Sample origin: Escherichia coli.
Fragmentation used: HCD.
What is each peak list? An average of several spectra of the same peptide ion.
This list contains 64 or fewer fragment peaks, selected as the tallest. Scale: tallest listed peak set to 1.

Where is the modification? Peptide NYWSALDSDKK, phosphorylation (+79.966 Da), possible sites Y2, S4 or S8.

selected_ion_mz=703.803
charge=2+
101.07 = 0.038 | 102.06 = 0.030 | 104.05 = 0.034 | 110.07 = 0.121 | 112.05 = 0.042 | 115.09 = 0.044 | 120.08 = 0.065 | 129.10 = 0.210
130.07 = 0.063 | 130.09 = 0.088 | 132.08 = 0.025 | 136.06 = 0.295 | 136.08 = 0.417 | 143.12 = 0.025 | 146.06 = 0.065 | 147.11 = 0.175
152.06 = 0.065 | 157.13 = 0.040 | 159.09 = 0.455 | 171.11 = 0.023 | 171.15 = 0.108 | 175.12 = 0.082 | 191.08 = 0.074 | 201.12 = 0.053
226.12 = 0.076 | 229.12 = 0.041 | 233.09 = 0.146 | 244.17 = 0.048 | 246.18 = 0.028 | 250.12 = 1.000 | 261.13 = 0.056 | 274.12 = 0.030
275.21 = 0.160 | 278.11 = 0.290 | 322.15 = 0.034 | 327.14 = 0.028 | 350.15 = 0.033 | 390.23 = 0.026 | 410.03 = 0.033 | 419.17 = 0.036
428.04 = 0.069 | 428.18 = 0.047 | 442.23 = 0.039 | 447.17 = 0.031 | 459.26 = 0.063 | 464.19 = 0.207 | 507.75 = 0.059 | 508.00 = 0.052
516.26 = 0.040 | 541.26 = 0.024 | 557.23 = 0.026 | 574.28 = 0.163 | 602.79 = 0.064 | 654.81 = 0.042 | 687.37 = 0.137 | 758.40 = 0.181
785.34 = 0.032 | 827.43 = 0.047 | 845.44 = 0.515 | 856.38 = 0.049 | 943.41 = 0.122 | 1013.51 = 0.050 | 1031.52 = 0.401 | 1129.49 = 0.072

Result: site S8, NYWSALDS[+79.9663]DKK. On the basis of y4 at 557.23, y6 at 785.34 and y7 at 856.38, the site that fits is S8, not S4. Judged by b2 at 278.11, b3 at 464.19 and y8 at 943.41, the fit is to S8 and not to Y2.

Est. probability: 99%
Matched peaks: y1 (147.11) | y2 (275.21) | y3 (390.23) | y4 (557.23) | y6 (785.34) | y7 (856.38) | y8 (943.41) | y9 (1129.49) | b2 (278.11) | b3 (464.19) | y1-H2O (129.10) | y1-NH3 (130.09) | y4-H3PO4 (459.26) | y5-H3PO4 (574.28) | y6-H3PO4 (687.37) | y7-H3PO4 (758.40) | y8-H3PO4 (845.44) | y9-H3PO4 (1031.52) | y9-H3PO4^2+ (516.26) | b3-NH3 (447.17) | a2 (250.12) | p-H3PO4^2+ (654.81) | int. LD-CO (201.12) | int. LD (229.12) | int. WS (274.12) | int. YW-CO (322.15) | int. YW (350.15) | Y immonium (136.08) | W immonium (159.09)